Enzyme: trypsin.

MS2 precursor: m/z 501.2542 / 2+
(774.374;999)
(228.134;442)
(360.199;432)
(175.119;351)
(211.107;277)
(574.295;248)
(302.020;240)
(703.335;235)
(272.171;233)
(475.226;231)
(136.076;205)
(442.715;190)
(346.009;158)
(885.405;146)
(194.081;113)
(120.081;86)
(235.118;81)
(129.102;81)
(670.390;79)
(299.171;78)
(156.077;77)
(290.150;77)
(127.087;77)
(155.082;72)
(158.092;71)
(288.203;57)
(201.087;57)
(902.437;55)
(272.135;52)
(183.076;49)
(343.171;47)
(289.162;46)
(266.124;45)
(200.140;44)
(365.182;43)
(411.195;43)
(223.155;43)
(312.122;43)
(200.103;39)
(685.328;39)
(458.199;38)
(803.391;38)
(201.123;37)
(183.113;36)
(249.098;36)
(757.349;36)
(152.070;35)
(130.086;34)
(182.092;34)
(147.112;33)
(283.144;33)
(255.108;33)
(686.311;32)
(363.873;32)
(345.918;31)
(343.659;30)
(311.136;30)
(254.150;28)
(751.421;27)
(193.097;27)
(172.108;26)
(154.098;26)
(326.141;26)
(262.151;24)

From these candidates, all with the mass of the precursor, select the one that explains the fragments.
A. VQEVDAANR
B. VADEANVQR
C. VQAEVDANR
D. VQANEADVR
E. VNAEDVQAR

It's C: VQAEVDANR.

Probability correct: 0.99
Fragment matches:
* 158.092 = y1-NH3
* 172.108 = internal QA-CO
* 175.119 = y1
* 183.076 = internal AE-H2O
* 200.103 = internal QA
* 200.140 = a2
* 201.087 = internal AE
* 211.107 = b2-NH3
* 228.134 = b2
* 272.135 = y2-NH3
* 289.162 = y2
* 299.171 = b3
* 343.171 = y3-NH3
* 343.659 = y6-NH3++
* 360.199 = y3
* 442.715 = y8-H2O++
* 458.199 = y4-NH3
* 475.226 = y4
* 574.295 = y5
* 685.328 = y6-H2O
* 686.311 = y6-NH3
* 703.335 = y6
* 757.349 = y7-NH3
* 774.374 = y7
* 885.405 = y8-NH3
* 902.437 = y8